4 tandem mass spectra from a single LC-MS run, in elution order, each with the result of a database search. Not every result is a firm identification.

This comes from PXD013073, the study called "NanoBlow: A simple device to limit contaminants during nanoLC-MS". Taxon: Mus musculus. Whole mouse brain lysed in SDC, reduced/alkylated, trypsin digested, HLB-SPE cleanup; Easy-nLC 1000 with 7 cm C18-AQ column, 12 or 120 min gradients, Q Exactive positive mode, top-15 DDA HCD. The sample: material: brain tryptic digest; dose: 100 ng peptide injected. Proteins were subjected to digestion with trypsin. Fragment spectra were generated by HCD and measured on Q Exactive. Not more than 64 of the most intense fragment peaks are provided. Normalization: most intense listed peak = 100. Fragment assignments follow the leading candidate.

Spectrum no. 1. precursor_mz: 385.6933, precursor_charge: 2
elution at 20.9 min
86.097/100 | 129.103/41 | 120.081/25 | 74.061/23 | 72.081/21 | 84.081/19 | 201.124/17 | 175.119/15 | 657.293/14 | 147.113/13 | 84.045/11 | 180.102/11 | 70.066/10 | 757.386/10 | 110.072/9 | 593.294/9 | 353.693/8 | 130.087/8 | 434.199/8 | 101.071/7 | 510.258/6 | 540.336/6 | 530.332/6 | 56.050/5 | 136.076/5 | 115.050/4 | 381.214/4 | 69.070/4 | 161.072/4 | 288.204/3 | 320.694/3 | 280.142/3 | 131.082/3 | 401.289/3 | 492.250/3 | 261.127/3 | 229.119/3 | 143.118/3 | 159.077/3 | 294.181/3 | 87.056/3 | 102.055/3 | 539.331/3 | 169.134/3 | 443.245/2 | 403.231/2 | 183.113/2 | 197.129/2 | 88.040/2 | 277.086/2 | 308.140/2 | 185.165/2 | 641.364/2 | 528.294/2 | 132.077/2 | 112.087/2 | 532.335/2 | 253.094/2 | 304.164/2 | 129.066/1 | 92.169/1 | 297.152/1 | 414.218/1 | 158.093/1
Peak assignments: no ion series assigned
Possible peptides: unknown

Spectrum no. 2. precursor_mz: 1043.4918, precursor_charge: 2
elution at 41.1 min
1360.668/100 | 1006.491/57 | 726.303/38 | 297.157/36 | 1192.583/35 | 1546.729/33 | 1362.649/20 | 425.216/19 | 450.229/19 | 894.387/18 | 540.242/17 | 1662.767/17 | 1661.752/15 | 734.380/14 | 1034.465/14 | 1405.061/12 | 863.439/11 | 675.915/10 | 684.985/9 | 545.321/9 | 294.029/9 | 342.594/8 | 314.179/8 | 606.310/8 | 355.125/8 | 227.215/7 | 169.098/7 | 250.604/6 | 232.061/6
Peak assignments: no ion series assigned
Possible peptides: unknown

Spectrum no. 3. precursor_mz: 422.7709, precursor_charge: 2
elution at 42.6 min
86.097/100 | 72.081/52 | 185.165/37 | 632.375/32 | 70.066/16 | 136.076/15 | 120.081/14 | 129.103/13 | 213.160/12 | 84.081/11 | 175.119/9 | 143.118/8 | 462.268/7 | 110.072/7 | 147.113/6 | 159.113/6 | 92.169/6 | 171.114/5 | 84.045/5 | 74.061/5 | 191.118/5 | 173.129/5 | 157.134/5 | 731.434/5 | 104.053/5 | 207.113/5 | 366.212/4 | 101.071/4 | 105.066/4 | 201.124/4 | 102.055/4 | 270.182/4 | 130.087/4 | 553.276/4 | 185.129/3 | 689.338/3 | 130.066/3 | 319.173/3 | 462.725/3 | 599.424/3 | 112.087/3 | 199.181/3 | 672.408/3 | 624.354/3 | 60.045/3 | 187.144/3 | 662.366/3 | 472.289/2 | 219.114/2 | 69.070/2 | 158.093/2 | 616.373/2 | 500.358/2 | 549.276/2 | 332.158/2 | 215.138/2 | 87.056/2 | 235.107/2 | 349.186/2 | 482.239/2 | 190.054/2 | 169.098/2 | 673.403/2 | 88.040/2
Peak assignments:
ion	m/z
y1	175.119
y3	349.186
y4	462.268
y6	632.375
b2	213.160
b3	270.182
y1-NH3	158.093
y3-NH3	332.158
a2	185.165
int. GI-CO	143.118
int. GI	171.114
int. IS-CO	173.129
int. IS	201.124
imm(S)	60.045
imm(V)	72.081
imm(L/I)	86.097
imm(R-NH3)	112.087
Possible peptides: {"LVGIISSR": "80%"}

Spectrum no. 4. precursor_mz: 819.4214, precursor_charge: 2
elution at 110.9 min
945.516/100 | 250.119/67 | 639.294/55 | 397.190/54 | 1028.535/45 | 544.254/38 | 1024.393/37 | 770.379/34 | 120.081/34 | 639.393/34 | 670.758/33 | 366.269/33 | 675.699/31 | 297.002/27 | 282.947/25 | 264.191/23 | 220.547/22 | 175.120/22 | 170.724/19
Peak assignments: no ion series assigned
Possible peptides: not identified